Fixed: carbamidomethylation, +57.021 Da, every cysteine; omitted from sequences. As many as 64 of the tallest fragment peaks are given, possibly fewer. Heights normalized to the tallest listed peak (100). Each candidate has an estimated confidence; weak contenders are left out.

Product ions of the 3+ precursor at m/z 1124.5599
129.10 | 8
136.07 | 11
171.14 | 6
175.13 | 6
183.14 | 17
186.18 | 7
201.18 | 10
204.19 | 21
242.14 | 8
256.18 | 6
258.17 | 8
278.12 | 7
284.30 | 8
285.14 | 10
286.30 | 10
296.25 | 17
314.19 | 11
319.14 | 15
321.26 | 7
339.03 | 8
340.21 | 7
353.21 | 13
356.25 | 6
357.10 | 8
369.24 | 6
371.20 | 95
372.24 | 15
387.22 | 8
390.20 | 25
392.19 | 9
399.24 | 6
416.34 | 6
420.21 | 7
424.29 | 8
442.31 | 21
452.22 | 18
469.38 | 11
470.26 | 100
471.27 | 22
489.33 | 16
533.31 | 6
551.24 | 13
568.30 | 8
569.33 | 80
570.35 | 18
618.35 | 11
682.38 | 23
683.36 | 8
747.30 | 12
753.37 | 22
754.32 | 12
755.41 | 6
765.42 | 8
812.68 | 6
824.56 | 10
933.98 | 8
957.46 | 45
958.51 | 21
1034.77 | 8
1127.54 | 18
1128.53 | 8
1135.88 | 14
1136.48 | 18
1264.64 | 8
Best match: [Acetyl]-ASLGVVIAAGGYPGSYSTGDEIHGLPLEEVADGK 90%
Mods: acetylation on the N-terminus | Formula: C149H231N37O52 | Error: +0.3 ppm | Intensity explained: 71% | Bonds covered: 18 of 33 | Order not shown by the fragments: A1-S2, G10-Y12, P13-I22, G24-L25, P26-L27, G33-K34
Annotated peaks:
129.10 y1-H2O
136.07 imm(Y)
183.14 b2-H2O
201.18 b2
204.19 y2
285.14 b6(2+)
314.19 b3
319.14 y3
353.21 b4-H2O
371.20 b4
372.24 b4 iso1
390.20 y4
452.22 b5-H2O
470.26 b5
489.33 y5
551.24 b6-H2O or b12(2+)
569.33 b6
570.35 b6 iso1
618.35 y6
682.38 b7
683.36 b7 iso1
747.30 y7
753.37 b8
754.32 b8 iso1
824.56 b9
957.46 y9
958.51 y9 iso1
1127.54 y11
1128.53 y11 iso1
1136.48 y22(2+)
1264.64 y12

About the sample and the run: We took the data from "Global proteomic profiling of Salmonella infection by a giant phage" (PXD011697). The specimen is from Salmonella phage SPN3US. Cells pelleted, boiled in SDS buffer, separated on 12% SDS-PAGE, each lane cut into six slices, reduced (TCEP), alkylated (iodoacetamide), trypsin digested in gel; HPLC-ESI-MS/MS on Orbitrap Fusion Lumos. Sample details: material: cells; medium: M9CA medium with glucose. The peptides result from digestion with trypsin. The experiment used Orbitrap Fusion Lumos as its mass spectrometer. MS2 resolution: low (0.5 m/z tolerance).